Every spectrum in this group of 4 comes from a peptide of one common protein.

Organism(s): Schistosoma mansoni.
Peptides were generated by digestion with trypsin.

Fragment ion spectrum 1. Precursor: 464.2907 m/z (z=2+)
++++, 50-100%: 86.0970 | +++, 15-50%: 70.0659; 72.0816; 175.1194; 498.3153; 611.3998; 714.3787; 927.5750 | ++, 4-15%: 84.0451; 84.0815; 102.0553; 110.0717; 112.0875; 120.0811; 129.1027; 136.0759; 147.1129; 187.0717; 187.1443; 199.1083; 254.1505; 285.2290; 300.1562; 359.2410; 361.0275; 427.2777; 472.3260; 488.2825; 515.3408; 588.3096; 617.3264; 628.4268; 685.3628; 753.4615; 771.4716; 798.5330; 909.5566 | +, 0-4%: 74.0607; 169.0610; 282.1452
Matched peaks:
| m/z | ion |
|---|---|
| 175.12 | y1 +R |
| 515.34 | y4 +ALR |
| 628.43 | y5 +L |
| 798.53 | y7 +GI |
| 187.07 | b2 +EG |
| 300.16 | b3 +I |
| 753.46 | b7 |
| 427.28 | y3-17 |
| 498.32 | y4-17 |
| 611.40 | y5-17 |
| 169.06 | b2-18 |
| 282.15 | b3-18 |
| 102.06 | a1 |
| 927.58 | p |
| 84.05 | imm(E-18) |
| 86.10 | imm(L/I) |
| 112.09 | imm(R-17) |
Proposed peptide: EGILALRR [confident]
Another precursor seems to contribute: LTPEEALR/2 at m/z 464.76, with y3 359.24, y4 488.28, y5 617.33, y6 714.38

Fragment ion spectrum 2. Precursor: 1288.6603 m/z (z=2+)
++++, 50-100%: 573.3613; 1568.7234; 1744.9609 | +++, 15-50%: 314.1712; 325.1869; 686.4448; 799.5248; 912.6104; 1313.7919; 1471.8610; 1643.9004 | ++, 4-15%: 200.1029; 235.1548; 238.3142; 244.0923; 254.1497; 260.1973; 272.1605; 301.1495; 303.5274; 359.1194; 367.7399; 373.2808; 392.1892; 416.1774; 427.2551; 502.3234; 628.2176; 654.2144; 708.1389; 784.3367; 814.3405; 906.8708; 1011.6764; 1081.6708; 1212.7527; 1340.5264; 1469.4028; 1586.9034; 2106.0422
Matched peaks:
| m/z | ion |
|---|---|
| 260.20 | y2 +LK |
| 373.28 | y3 +L |
| 502.32 | y4 +E |
| 573.36 | y5 +A |
| 686.44 | y6 +I |
| 799.52 | y7 +L |
| 912.61 | y8 +L |
| 1011.68 | y9 +V |
| 1212.75 | y11 +SN |
| 1313.79 | y12 +T |
| 1471.86 | y14 +GT |
| 1586.90 | y15 +D |
| 1643.90 | y16 +G |
| 1744.96 | y17 +T |
| 2106.04 | y20 +DDM |
| 272.16 | b3 +VAT |
| 254.15 | b3-18 |
| 325.19 | b4-18 |
| 814.34 | b8-18 |
| 200.10 | int. AQ |
| 244.09 | int. QD |
| 301.15 | int. TAQ |
| 314.17 | int. IAE |
| 359.12 | int. QDD |
| 416.18 | int. TAQD |
| 427.26 | int. LIAE |
Proposed peptide: VATAQDDMTGDGTTSNVLLIAELLK [confident]

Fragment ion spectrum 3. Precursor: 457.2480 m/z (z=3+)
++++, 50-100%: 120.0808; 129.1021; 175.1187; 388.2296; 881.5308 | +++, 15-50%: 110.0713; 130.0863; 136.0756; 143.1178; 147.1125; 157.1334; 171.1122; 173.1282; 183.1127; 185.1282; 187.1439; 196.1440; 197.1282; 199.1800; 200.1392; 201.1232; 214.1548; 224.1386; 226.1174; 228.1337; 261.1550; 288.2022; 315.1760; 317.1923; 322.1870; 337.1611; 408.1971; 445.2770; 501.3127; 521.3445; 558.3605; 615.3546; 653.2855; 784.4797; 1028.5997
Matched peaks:
| m/z | ion |
|---|---|
| 175.12 | y1 +R |
| 317.19 | y3 +AA |
| 388.23 | y4 +A |
| 501.31 | y5 +L |
| 615.35 | y6 +N |
| 337.16 | b3 +AQH |
| 408.20 | b4 +A |
| 110.07 | imm(H) |
| 120.08 | imm(F) |
Proposed peptide: AQHAFSINLAAAR [confident]

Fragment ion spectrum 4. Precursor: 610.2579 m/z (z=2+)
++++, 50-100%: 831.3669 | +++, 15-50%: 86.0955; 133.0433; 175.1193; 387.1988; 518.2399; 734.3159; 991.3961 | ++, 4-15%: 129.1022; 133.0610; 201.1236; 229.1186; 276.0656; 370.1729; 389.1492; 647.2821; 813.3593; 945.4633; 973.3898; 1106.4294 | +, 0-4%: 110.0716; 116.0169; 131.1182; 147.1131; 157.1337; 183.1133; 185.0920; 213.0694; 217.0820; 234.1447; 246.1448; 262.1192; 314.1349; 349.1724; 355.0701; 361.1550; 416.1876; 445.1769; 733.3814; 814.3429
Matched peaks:
| m/z | ion |
|---|---|
| 175.12 | y1 +R |
| 387.20 | y3 +PD |
| 518.24 | y4 +M |
| 647.28 | y5 +E |
| 734.32 | y6 +S |
| 831.37 | y7 +P |
| 416.19 | y7^2 |
| 991.40 | y8 +C[Carbamidomethyl] |
| 1106.43 | y9 +D |
| 229.12 | b2 +ID |
| 389.15 | b3 +C[Carbamidomethyl] |
| 370.17 | y3-17 |
| 813.36 | y7-18 |
| 814.34 | y7-17 |
| 973.39 | y8-18 |
| 201.12 | a2 |
| 361.16 | a3 |
| 185.09 | int. PS |
| 217.08 | int. SE |
| 276.07 | int. DC[Carbamidomethyl] |
| 314.13 | int. PSE |
| 445.18 | int. PSEM |
| 86.10 | imm(L/I) |
| 133.04 | imm(C(cam)) |
Proposed peptide: IDC[Carbamidomethyl]PSEMPDR [confident]

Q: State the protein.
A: Putative chaperonin containing t-complex protein 1, zeta subunit, tcpz (G4V5L4).

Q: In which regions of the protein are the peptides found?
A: AQHAFSINLAAAR (16-28), VATAQDDMTGDGTTSNVLLIAELLK (80-104), IDCPSEMPDR (139-148), EGILALRR (315-322).

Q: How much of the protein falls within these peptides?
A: A total of 56 of 547 residues (10%).